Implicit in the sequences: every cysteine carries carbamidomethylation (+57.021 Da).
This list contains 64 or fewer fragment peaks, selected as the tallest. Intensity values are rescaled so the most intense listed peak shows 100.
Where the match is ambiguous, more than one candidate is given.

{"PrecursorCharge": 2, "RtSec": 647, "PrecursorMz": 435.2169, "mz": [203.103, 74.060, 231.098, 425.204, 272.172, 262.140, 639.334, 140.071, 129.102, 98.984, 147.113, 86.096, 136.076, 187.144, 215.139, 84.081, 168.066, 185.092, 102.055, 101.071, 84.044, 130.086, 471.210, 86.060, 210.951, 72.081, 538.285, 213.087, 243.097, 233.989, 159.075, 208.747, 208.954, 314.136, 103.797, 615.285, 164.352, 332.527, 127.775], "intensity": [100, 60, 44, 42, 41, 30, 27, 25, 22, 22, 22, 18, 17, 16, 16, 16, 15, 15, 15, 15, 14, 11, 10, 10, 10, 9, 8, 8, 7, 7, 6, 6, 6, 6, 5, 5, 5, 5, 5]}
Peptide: TETIYDK 0.99
Mods: none
Theoretical neutral mass: 868.4178 Da
Mass error: +1.6 ppm
Precursor neutral mass: 868.419 Da
Order not fixed by the main ion series: T1-E2
Interpreted peaks: 74.060 a1+, 84.044 E-H2O immonium, 84.081 K-NH3 immonium, 86.096 L/I immonium, 102.055 E immonium, 129.102 y1-H2O+, 130.086 y1-NH3+, 136.076 Y immonium, 147.113 y1+, 187.144 int(TI-CO), 203.103 a2+, 213.087 b2-H2O+, 215.139 int(TI), 231.098 b2+, 262.140 y2+, 314.136 b3-H2O+, 425.204 y3+, 538.285 y4+, 639.334 y5+

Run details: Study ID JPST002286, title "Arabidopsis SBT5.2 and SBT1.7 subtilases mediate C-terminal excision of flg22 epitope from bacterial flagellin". Apoplastic fluid or o-chlorophenol-extracted culture medium proteins (or gel pieces) reduced with TCEP, alkylated, Lys-C/trypsin digested, C18 desalted; flagellin digests extracted without trypsin. Nano-LC C18, Q Exactive DDA, HCD top10. Conditions of this sample: organism: Arabidopsis thaliana; strain: Columbia; material: native 2D gel piece of submerged culture medium; genotype: wild type; medium: B5 liquid medium with 1% sucrose; extract: in-gel Lys-C/trypsin digest. Cleavage enzyme: trypsin. Mass spectrometer: Q Exactive. Fragmentation method: HCD.